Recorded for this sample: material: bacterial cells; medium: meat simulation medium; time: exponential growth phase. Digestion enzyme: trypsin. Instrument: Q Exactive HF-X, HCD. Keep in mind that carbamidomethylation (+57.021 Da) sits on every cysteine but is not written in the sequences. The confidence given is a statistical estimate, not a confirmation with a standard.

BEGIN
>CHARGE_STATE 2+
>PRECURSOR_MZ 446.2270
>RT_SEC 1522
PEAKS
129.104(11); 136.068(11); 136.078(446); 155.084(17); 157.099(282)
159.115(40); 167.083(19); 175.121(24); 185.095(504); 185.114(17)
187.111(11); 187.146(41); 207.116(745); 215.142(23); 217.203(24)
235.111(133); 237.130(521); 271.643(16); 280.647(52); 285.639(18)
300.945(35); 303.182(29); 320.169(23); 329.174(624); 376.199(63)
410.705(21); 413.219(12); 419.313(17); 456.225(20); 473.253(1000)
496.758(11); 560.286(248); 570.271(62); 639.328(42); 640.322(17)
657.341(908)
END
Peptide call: AYPSPGSGR
Reliability: secure, 99%
Mods: none | Monoisotopic mass: 890.4246 Da | Precursor mass error: +16.6 ppm | Explained intensity: 94% | Backbone bonds with an ion: 6 of 8 | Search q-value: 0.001 | From protein: Carbamoyl phosphate synthase small chain (pyrAA, A0A1D2JX70) | Observed mass: 890.439 Da
Interpreted peaks:
175.121	y1
376.199	y4
473.253	y5
237.130	y5^2
560.286	y6
280.647	y6^2
657.341	y7
329.174	y7^2
410.705	y8^2
235.111	b2
456.225	y5-NH3
271.643	y6-H2O^2
639.328	y7-H2O
320.169	y7-H2O^2
207.116	a2
155.084	internal-PG
157.099	internal-PS-CO
167.083	internal-PS-H2O
185.095	internal-PS
136.078	imm(Y)